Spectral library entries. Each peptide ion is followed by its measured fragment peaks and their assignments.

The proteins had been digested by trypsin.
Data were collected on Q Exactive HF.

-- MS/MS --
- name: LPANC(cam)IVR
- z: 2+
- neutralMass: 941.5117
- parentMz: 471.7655
67.899|3
70.066|100 = immonium P
72.082|6 = immonium V
74.061|1
81.489|2
84.045|1
84.081|3
86.097|62 = immonium L/I
87.056|1 = immonium N
92.273|1
97.187|2
98.060|3
101.072|1
102.056|1
104.053|2
110.072|3
112.088|2 = immonium R-NH3
120.081|4
126.055|1
129.103|4
130.087|1
136.076|3
141.103|21 = int. PA-CO
147.113|2
157.134|5
158.092|1 = y1-NH3
169.097|15 = int. PA
173.129|6
175.119|14 = y1
183.149|9 = a2
185.130|3
201.124|1
211.144|7 = b2
235.145|1
257.162|1 = y2-NH3
274.188|4 = y2
275.081|1 = int. NC(cam)
283.141|4 = int. PAN
346.118|2 = int. ANC(cam)
387.272|2 = y3
406.714|2
407.209|5
412.706|2
415.223|13 = y7^2+
415.723|59
443.173|1 = int. PANC(cam)
463.754|1
468.222|2
529.761|1
547.302|4 = y4
548.305|4
644.318|1 = y5-NH3
645.324|1
661.347|12 = y5
662.349|22
673.320|1
716.355|1
732.385|14 = y6
733.386|35
743.364|2
744.357|2
813.409|1
829.436|5 = y7
830.439|20
Certainty: 99%

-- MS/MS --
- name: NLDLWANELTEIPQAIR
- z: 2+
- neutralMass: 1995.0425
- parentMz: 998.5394
138.055|8
141.103|4
147.113|4
159.092|19 = immonium W
169.098|4
175.120|22 = y1
183.114|5
183.150|5 = int. IP-CO
185.093|4
193.098|5
200.140|21 = a2
201.124|9 = int. LD-CO
204.087|4
211.108|8 = b2-NH3
211.145|5 = int. IP
226.121|7 = int. PQ
228.135|58 = b2
229.119|6 = int. LD
240.136|4
242.150|4
243.134|5 = int. EL
244.093|4 = int. NE
284.126|4
288.204|6 = y2
325.151|5 = b3-H2O
326.138|4 = b3-NH3
342.207|4
343.162|54 = b3
343.204|4
359.240|5 = y3
410.244|4 = int. IPQA
415.198|5 = int. DLW
428.254|4 = a4
432.191|6
450.201|6
456.246|19 = b4
484.217|5
510.268|5
567.329|8 = y5-NH3
584.353|100 = y5
597.307|6
625.306|4 = b5-NH3
636.279|8
642.327|12 = b5
696.341|5 = b6-NH3
697.440|23 = y6
713.366|9 = b6
826.492|12
927.529|40 = y8
939.434|6
956.454|7 = b8
1040.613|29 = y9
1147.591|9
1169.658|17 = y10
1171.645|4
1267.658|4
1283.701|39 = y11
1337.705|5 = y12-NH3
1338.738|4
1354.736|54 = y12
1540.822|32 = y13
1541.819|35 = y13 M+1
1653.899|7 = y14
1768.923|7 = y15
Certainty: 99%

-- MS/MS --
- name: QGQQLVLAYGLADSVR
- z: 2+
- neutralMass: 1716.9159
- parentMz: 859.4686
120.081|16
127.087|8
129.066|10
129.103|13
136.076|16 = immonium Y
147.113|7
158.093|8 = a2
159.092|13
168.077|15 = b2-H2O
169.061|8 = b2-NH3
169.134|8
175.119|51 = y1
186.088|23 = b2
197.129|7
240.098|11
242.150|11 = int. GLA
254.150|8
257.125|16
296.136|10 = b3-H2O
297.119|42 = b3-NH3
314.146|55 = b3
341.219|8 = int. QLV
361.220|43 = y3
369.225|34
408.151|14
424.195|14 = b4-H2O
425.179|54 = b4-NH3
427.232|9 = int. GQQL
442.206|12 = b4
510.270|9
521.239|9
537.281|8 = b5-H2O
538.265|34 = b5-NH3
547.282|10 = y5
555.289|7 = b5
583.342|27
603.326|10
637.341|12
687.345|8
717.391|27 = y7
718.394|32
842.954|7
851.466|48
873.415|12
880.454|25 = y8
881.459|40
944.500|8
951.493|29 = y9
952.495|63
971.598|25
1035.628|8
1064.575|35 = y10
1065.579|100
1068.606|9
1114.174|7
1163.647|17 = y11
1164.650|58
1165.657|93
1277.735|25
1278.736|38
1386.671|13
1405.794|10
1406.799|24
1414.683|15
Certainty: 99%

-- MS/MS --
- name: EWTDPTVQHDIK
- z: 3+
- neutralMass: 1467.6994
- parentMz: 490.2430
102.056|14 = a1
104.054|7
110.072|15 = immonium H
120.081|47
129.066|8
129.103|65 = y1-H2O
130.066|100
130.087|30 = y1-NH3
132.081|30
136.076|56
139.051|7
147.113|56 = y1
153.066|12
157.061|26
159.092|19 = immonium W
169.098|7
170.061|7
171.077|16
171.113|19
173.129|18
175.120|19
181.098|9
185.092|10
186.124|12
187.087|20
189.088|12
199.108|14
201.124|14
203.103|6
213.087|8
214.119|6
217.082|18
225.102|7
231.097|11
233.165|21
246.181|9
253.095|17
260.197|52 = y2
270.124|64
280.108|17
288.135|15 = a2
296.125|8 = int. TDP-H2O
298.119|26 = b2-H2O
314.136|7 = int. TDP
315.167|7
339.664|8
364.126|7
375.226|7 = y3
381.153|9 = int. QHD
436.232|27
469.259|51 = y8^2+
512.284|15 = y4
535.300|26
623.321|8 = y5-NH3
640.344|14 = y5
664.343|13
678.322|28 = int. PTVQHD
719.354|9
739.412|18 = y6
765.389|21
791.405|6
840.459|18 = y7
850.446|6
937.512|15 = y8
Certainty: 99%

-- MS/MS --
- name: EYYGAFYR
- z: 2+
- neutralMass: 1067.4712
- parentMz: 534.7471
74.061|1
84.045|5 = immonium E-H2O
84.082|4
86.097|18
87.056|1
97.192|2
98.097|1
101.071|3
102.056|7 = a1
107.050|1
110.072|5
112.087|1 = immonium R-NH3
119.050|1
120.081|9 = immonium F
129.103|6
130.087|2
136.076|100 = immonium Y
143.118|18
147.044|2
147.113|4
158.092|3 = y1-NH3
167.056|2
175.119|16 = y1
183.150|2
187.144|2
193.097|2 = int. YG-CO
201.124|1
202.087|3
211.144|2
217.134|2
220.097|3
221.092|4 = int. YG
223.155|4
246.181|2
247.108|19
251.150|2
265.119|35 = a2
272.160|3
275.103|3 = b2-H2O
276.135|3 = int. GAF
283.144|3 = int. FY-CO
292.130|3 = int. YGA
293.113|4 = b2
299.062|5
299.138|2
311.140|1 = int. FY
321.156|6 = y2-NH3
338.182|6 = y2
410.172|2
415.038|1
438.167|4 = b3-H2O
462.760|1
468.225|2 = y3-NH3
485.252|11 = y3
495.188|3 = b4-H2O
556.289|8 = y4
583.331|1
613.311|36 = y5
714.372|3
771.479|2
776.375|22 = y6
818.461|3
827.460|2
900.520|3
Certainty: 99%

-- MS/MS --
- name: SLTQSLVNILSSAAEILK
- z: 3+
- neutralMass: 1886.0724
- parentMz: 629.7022
135.004|7
136.076|11
137.019|10
141.014|8
147.114|15 = y1
159.024|10
165.014|9
173.129|68 = a2
187.018|21
187.108|12
189.014|39
200.140|13
201.088|9
201.124|30 = b2
205.029|28
207.024|42
212.103|9 = int. SAA-H2O
214.120|10
225.035|47
230.114|12 = int. SAA
243.046|9
247.039|42
249.146|9
253.139|13
259.039|9
260.197|14 = y2
265.051|9
289.049|11
299.138|10 = int. TQS-H2O
301.140|7
307.062|11
309.650|19
314.172|7 = int. AEI
317.148|13 = int. TQS
318.655|23
319.154|35
327.662|13
328.159|40
331.060|16
336.165|16
336.666|56
337.164|100
349.071|70
373.283|15 = y3
383.230|8
385.208|8 = int. AAEI
412.222|8 = b4-H2O
428.179|9
430.232|11 = b4
446.190|21
559.274|15
573.363|12 = y5
612.339|9 = b6-H2O
644.399|16 = y6
711.408|11 = b7-H2O
729.411|9 = b7
731.434|20 = y7
756.420|7
818.464|94 = y8
825.451|13 = b8-H2O
826.438|10 = b8-NH3
931.545|32 = y9
956.555|12 = b9
1158.675|8 = y11
Certainty: 99%